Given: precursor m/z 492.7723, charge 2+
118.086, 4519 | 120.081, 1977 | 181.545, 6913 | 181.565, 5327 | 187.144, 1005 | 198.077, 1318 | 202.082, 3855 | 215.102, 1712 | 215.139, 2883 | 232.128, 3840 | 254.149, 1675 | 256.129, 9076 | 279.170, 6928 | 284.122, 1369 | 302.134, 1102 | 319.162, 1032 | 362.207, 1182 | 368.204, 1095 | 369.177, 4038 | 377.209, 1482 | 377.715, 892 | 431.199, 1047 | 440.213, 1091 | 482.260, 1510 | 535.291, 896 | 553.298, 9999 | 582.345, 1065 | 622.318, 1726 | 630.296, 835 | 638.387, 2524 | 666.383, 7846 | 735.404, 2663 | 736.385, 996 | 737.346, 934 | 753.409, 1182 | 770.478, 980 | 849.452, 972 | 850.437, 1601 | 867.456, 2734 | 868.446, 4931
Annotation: 118.086 [y1] | 215.102 [y2-NH3] | 232.128 [y2] | 254.149 [int. PGV] | 302.134 [y3-NH3] | 319.162 [y3] | 369.177 [int. PGVD] | 440.213 [int. PGVDA] | 482.260 [b5] | 535.291 [b6-H2O] | 553.298 [b6] | 638.387 [a7] | 666.383 [b7] | 735.404 [b8-H2O] | 753.409 [b8] | 849.452 [b9-H2O] | 850.437 [b9-NH3] | 867.456 [b9]
Candidate: LPGVDALSNV [0.98]
Modifications: none; Molecular formula: C43H73N11O15; Monoisotopic mass: 983.5288 Da; Precursor mass error: +1.3 ppm; Intensity explained: 47%; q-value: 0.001; Specificity: one end was not made by the enzyme; Residues whose order the peaks leave open: L1-D5

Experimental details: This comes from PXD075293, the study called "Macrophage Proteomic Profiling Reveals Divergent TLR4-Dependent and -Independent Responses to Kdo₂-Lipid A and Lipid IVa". The sample is from Mus musculus. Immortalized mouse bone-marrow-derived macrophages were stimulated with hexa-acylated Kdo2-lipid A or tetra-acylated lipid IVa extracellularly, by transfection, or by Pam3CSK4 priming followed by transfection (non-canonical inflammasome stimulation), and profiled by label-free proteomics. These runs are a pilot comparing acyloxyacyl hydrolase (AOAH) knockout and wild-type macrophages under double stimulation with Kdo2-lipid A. Sample details: strain: immortalized bone-marrow-derived macrophages (iBMDM); material: cells; genotype: wild type; treatment: Pam3CSK4 priming then transfected Kdo2-lipid A (double stimulation); time: 6 h priming then 24 h transfection. Proteolysis was carried out with trypsin. Instrument: LTQ Orbitrap Elite; fragmentation: HCD.